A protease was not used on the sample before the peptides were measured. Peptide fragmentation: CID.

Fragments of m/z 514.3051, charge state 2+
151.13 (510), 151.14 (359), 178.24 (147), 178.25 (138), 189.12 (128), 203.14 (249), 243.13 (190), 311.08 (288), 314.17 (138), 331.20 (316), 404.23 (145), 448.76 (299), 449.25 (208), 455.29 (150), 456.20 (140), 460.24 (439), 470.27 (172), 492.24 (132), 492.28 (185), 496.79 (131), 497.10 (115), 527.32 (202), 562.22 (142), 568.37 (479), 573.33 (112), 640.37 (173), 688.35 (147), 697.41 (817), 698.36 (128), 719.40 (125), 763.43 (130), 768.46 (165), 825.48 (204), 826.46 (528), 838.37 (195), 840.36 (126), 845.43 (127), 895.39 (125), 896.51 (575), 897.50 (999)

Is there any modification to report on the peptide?
No, none to report.

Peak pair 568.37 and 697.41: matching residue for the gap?
That is a gap of 129.04, so it matches glutamate (E) (residue mass 129.04).

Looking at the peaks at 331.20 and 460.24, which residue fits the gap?
The difference is 129.04, which corresponds to glutamate (E), residue mass 129.04.

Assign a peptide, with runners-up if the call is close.
ILLDLEQAL
Posterior probability: 0.99

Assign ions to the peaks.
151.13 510 ?
151.14 359 ?
178.24 147 ?
178.25 138 ?
189.12 128 ?
203.14 249 y2
243.13 190 internal LE
311.08 288 ?
314.17 138 y3-NH3
331.20 316 y3
404.23 145 ?
448.76 299 ?
449.25 208 ?
455.29 150 b4
456.20 140 ?
460.24 439 y4
470.27 172 ?
492.24 132 ?
492.28 185 ?
496.79 131 ?
497.10 115 ?
527.32 202 ?
562.22 142 ?
568.37 479 b5
573.33 112 y5
640.37 173 ?
688.35 147 y6
697.41 817 b6
698.36 128 ?
719.40 125 ?
763.43 130 ?
768.46 165 ?
825.48 204 ?
826.46 528 ?
838.37 195 ?
840.36 126 ?
845.43 127 ?
895.39 125 ?
896.51 575 b8
897.50 999 y8-NH3

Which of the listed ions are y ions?
y2, y3, y4, y5 and y6.

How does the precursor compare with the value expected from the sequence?
Taking 514.3053 as the calculated m/z, the error equals -0.5 ppm.